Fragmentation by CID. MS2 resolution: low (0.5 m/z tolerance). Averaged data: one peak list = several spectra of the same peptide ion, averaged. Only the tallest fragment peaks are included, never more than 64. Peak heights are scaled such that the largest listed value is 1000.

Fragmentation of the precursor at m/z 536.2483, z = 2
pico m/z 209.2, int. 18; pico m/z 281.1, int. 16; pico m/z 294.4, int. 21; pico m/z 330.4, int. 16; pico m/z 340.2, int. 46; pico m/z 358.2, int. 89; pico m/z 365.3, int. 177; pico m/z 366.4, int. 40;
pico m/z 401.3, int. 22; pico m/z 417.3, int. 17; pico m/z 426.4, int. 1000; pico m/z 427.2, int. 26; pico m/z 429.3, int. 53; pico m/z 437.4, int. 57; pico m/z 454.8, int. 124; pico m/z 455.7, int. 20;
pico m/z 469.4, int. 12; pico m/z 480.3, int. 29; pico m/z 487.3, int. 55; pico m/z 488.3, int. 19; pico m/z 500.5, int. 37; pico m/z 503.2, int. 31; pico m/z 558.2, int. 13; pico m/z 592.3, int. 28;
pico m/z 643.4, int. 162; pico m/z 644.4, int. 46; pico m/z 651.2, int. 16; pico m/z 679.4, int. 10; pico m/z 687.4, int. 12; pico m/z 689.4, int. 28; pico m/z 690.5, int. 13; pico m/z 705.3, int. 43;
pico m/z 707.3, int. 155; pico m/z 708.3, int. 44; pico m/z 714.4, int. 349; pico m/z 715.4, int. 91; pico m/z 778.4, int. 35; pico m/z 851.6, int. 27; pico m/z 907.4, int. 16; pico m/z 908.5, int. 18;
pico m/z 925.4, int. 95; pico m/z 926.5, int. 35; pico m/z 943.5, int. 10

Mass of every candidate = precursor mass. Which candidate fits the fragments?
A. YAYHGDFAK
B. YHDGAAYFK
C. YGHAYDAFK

Choice C (YGHAYDAFK). The b and y ion matches total 8 for A, 5 for B and 15 for C.

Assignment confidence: 0.99
Assigned peaks: y7^2 = 426.4; y6 = 714.4; y3 = 365.3; y5 = 643.4; b6 = 707.3; y8^2 = 454.8; b8 = 925.4; y6 iso1 = 715.4; b3 = 358.2; b4 = 429.3; y5 iso1 = 644.4; b3-18 = 340.2; b6 iso1 = 708.3; y3 iso1 = 366.4; b8 iso1 = 926.5; b7 = 778.4; y4 = 480.3; b5 = 592.3; b6-18 = 689.4; y7 = 851.6; a4 = 401.3; y2 = 294.4; b8-18 = 907.4; b6-18 iso1 = 690.5